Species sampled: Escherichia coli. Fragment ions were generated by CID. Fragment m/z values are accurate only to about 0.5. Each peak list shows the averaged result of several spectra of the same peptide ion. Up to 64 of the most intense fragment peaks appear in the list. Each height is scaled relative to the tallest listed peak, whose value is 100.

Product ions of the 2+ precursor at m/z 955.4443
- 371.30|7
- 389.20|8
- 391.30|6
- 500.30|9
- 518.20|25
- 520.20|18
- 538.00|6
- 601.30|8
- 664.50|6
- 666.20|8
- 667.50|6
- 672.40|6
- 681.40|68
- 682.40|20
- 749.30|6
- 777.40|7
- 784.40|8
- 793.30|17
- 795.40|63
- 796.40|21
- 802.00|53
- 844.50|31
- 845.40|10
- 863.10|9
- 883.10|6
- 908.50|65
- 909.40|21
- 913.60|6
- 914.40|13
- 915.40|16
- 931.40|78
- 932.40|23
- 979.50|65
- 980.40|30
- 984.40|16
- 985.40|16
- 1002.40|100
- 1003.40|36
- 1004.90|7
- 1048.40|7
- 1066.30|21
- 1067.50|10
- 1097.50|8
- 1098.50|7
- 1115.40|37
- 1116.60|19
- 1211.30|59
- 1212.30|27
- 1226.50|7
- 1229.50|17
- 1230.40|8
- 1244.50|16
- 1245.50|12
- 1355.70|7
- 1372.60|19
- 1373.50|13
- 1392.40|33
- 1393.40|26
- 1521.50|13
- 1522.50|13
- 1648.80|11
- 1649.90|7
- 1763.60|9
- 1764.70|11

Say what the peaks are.
1002.40 [y8] | 931.40 [y7] | 681.40 [y5] | 908.50 [b8] | 979.50 [b9] | 795.40 [b7] | 802.00 [y13++] | 1115.40 [y9] | 1003.40 [y8 isotope] | 1392.40 [b12] | 844.50 [y6] | 980.40 [b9 isotope] | 1393.40 [b12 isotope] | 518.20 [y4] | 932.40 [y7 isotope] | 796.40 [b7 isotope] | 909.40 [b8 isotope] | 1066.30 [b10] | 682.40 [y5 isotope] | 1372.60 [y11] | 1116.60 [y9 isotope] | 520.20 [b5-H2O] | 1229.50 [b11] | 1244.50 [y10] | 984.40 [y8-H2O] | 1373.50 [y11 isotope] | 914.40 [y7-NH3] | 1522.50 [b13 isotope] | 1521.50 [b13] | 1245.50 [y10 isotope] | 1764.70 [b15 isotope] | 845.40 [y6 isotope] | 1067.50 [b10 isotope] | 1763.60 [b15] | 500.30 [y4-H2O] | 666.20 [b6] | 1097.50 [y9-H2O] | 389.20 [y3] | 1230.40 [b11 isotope] | 1048.40 [b10-H2O] | 371.30 [y3-H2O] | 777.40 [b7-H2O] | 1226.50 [y10-H2O] | 1355.70 [y11-NH3] | 391.30 [b4-H2O] | 538.00 [b5]

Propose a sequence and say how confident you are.
Q(pyro)PVTEQEIASYYEQNK [confident, 99%]

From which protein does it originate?
Periplasmic chaperone PpiD (ppiD, P0ADY1), residues 207 to 222.

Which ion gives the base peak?
The ion y8 accounts for m/z 1002.40: the last 8 residues (ASYYEQNK), charge 1+.

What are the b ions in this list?
b5, b6, b7, b8, b9, b10, b11, b12, b13 and b15.